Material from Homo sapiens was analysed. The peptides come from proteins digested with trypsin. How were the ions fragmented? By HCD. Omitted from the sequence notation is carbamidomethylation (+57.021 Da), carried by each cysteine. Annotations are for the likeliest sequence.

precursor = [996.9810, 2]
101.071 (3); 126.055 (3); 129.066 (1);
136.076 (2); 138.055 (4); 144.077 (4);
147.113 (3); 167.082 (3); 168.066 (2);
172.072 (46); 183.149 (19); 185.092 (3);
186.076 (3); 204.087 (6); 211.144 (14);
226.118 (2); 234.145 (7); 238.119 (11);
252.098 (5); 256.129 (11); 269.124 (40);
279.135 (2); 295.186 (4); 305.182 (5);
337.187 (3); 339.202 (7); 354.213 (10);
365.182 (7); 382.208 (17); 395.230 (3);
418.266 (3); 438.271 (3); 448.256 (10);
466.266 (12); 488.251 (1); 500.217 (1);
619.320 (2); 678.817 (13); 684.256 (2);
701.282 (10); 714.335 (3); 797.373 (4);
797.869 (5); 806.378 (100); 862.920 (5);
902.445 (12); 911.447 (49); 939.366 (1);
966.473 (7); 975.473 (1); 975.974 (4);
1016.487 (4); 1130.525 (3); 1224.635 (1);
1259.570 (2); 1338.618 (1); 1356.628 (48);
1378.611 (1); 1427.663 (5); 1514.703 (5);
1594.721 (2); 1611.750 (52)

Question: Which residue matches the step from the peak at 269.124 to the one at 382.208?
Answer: The interval measures 113.084 and matches leucine or isoleucine (L/I), residue mass 113.084.

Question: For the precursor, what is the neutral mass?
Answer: Evaluating 2 × (m/z − 1.00728) gives 1991.947 Da.

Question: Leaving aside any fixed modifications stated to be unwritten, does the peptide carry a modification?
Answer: Yes. Present: carbamylation on the N-terminus.

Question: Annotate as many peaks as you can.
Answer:
147.113: y1 +K
234.145: y2 +S
305.182: y3 +A
418.266: y4 +L
902.445: y8
1016.487: y9 +N
1130.525: y10 +N
1259.570: y11 +E
1356.628: y12 +P
678.817: y12++
1427.663: y13 +A
714.335: y13++
1514.703: y14 +S
1611.750: y15 +P
806.378: y15++
862.920: y16++ +L
911.447: y17++ +P
172.072: b1 +[+43.0058]-Q
269.124: b2 +P
382.208: b3 +L
1338.618: y12-H2O
1594.721: y15-NH3
797.373: y15-H2O++
797.869: y15-NH3++
252.098: b2-NH3
365.182: b3-NH3
619.320: b6-H2O
144.077: a1
354.213: a3
167.082: internal PS-H2O
183.149: internal PL-CO
185.092: internal PS
211.144: internal PL
238.119: internal PSA-H2O
256.129: internal PSA
395.230: internal PLPS
466.266: internal PLPSA
101.071: immonium Q

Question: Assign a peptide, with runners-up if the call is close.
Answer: [+43.0058]-QPLPSAPENNPEEELASK
P(correct): 99%

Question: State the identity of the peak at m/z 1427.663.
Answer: The peak at m/z 1427.663 is the ion y13, which here means the last 13 residues (APENNPEEELASK), charge 1+.

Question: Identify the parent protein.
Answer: Aurora kinase A (AURKA, O14965), residues 100 to 117.

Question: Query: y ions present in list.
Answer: y1, y2, y3, y4, y8, y9, y10, y11, y12, y13, y14, y15, y16 and y17.

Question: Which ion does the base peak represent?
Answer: The m/z 806.378 peak is y15++, meaning the last 15 residues (PSAPENNPEEELASK), charge 2+.